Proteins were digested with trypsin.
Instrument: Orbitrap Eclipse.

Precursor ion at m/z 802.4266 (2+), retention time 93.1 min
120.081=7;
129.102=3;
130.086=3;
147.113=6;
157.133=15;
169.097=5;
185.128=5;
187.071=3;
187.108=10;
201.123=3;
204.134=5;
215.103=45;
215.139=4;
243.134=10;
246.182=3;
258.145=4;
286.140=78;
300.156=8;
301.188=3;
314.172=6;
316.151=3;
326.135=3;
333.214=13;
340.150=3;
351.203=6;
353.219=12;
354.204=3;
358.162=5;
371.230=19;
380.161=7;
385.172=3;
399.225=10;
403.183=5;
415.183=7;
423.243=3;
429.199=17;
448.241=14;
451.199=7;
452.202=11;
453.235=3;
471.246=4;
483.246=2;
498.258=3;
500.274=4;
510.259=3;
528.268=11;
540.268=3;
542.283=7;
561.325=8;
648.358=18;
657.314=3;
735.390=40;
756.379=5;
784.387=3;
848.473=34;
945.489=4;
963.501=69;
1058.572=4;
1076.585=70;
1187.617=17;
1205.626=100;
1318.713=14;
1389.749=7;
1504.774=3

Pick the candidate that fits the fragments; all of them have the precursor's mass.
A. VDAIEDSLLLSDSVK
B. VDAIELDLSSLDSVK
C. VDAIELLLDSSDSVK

Candidate B. The number of matched b and y ions is 14 for A, 19 for B and 14 for C.

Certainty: 0.99
Fragment annotation:
129.102: y1-18
130.086: y1-17
147.113: y1
157.133: internal-AI-28
185.128: internal-AI
187.071: internal-DA
187.108: a2
201.123: internal-LS
215.103: b2
215.139: internal-IE-28
243.134: internal-IE
246.182: y2
258.145: a3
286.140: b3
300.156: internal-DAI
314.172: internal-AIE
316.151: internal-DLS
333.214: y3
340.150: internal-ELD-18
358.162: internal-ELD
371.230: a4
399.225: b4
403.183: internal-DLSS
429.199: internal-DAIE
448.241: y4
471.246: internal-IELD
500.274: a5
510.259: b5-18
528.268: b5
561.325: y5
648.358: y6
735.390: y7
756.379: b7
848.473: y8
945.489: y9-18
963.501: y9
1058.572: y10-18
1076.585: y10
1187.617: y11-18
1205.626: y11
1318.713: y12
1389.749: y13
1504.774: y14